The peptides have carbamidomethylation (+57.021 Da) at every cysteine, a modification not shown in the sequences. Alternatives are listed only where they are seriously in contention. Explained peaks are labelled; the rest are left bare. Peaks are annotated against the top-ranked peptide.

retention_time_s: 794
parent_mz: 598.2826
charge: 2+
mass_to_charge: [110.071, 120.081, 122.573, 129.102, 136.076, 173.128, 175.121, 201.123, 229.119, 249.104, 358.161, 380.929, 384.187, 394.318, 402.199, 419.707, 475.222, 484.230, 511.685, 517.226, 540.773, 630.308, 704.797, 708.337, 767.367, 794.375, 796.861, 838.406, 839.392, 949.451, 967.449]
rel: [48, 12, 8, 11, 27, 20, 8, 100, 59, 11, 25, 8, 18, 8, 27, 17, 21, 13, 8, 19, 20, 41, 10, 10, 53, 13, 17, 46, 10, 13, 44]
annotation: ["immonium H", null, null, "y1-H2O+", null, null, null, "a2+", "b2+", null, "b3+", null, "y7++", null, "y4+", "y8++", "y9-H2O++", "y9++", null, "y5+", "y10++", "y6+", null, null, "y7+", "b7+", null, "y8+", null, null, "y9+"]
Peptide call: DLEAHIDSAN[-17.0265]K (confidence 0.70)

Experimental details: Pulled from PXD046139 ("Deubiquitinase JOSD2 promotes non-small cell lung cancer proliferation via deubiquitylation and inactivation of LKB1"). Sample: Homo sapiens. Experimental condition: material: cell lysate affinity pull-down. The peptides come from proteins digested with trypsin. The peptide ions were fragmented by HCD; the mass spectrometer was Q Exactive Plus.